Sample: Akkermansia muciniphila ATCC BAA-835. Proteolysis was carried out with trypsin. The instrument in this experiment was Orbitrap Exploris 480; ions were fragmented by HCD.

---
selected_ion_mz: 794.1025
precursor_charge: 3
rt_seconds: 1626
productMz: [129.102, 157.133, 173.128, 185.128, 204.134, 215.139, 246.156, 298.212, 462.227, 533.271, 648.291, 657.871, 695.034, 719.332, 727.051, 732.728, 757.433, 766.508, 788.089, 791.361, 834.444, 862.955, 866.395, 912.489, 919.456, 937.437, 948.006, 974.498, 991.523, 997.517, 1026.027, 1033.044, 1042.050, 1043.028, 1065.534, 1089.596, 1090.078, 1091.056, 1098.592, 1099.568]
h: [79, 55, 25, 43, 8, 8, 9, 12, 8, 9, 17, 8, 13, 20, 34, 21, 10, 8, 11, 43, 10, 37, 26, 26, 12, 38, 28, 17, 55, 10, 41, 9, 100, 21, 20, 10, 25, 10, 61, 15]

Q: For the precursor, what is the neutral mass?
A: That works out to 2379.286 Da: (m/z − 1.00728) × 3.

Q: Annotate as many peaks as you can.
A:
* 204.13 = y2
* 791.36 = y7
* 919.46 = y8
* 834.44 = y14++
* 862.96 = y15++
* 912.49 = y16++
* 948.01 = y17++
* 991.52 = y18++
* 1042.05 = y19++
* 695.03 = y19+++
* 1098.59 = y20++
* 732.73 = y20+++
* 185.13 = b2
* 298.21 = b3
* 129.10 = y1-H2O
* 1033.04 = y19-H2O++
* 1090.08 = y20-NH3++
* 157.13 = a2
* 215.14 = internal IT

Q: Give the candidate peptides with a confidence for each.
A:
1. AIITSAVGHLLEQKKPMTEEGK (secure)